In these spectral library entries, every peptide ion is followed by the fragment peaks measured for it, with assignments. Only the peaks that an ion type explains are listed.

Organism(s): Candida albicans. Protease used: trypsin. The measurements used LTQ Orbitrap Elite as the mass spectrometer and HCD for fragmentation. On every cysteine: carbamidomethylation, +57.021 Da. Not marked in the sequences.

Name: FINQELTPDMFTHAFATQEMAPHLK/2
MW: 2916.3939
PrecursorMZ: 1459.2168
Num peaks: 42
110.072 19 imm H
120.082 23 imm F
207.125 16 internal PH-CO
233.166 22 a2
235.120 50 internal PH
243.111 31 internal NQ
251.152 10 internal HL
258.110 9 internal QE
260.199 9 y2
261.161 13 b2
348.205 10 internal PHL
372.154 31 internal NQE
375.205 14 b3
397.258 15 y3
485.238 16 internal INQE
494.311 100 y4
503.265 13 b4
565.349 13 y5
615.286 12 b5-NH3
632.309 31 b5
696.392 12 y6
745.390 10 b6
829.413 10 b7-NH3
846.432 12 b7
930.448 8 y16(2+)
1036.504 17 y18(2+)
1054.532 12 y9
1087.012 11 y19(2+)
1125.589 18 y10
1272.643 23 y11
1343.681 27 y12
1437.674 7 b12
1450.180 11 precursor-H2O(2+)
1450.705 20 precursor-NH3(2+)
1480.743 21 y13
1574.712 9 b13
1581.791 16 y14
1728.842 10 y15
1792.811 7 b15
1859.882 10 y16
2071.985 61 y18
2074.953 17 b18-H2O
Conf.: near certain

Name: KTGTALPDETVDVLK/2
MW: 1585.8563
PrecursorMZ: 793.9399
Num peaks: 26
129.103 100 y1-H2O
130.087 26 y1-NH3
147.114 44 y1
230.151 11 b2
242.115 14 internal TGT-H2O
260.126 13 internal TGT
260.199 27 y2
331.164 25 internal TGTA
342.132 12 internal PDE
359.267 10 y3
443.179 9 internal PDET
459.262 20 b5
474.296 12 y4
544.347 12 a6
554.331 9 b6-H2O
572.343 37 b6
573.354 12 y5
657.277 31 internal PDETVD
784.939 10 precursor-H2O(2+)
785.439 12 y7-H2O
1014.529 10 b10
1015.535 65 y9
1128.628 9 y10
1228.608 17 b12
1327.692 11 b13
1357.733 9 y13
Conf.: near certain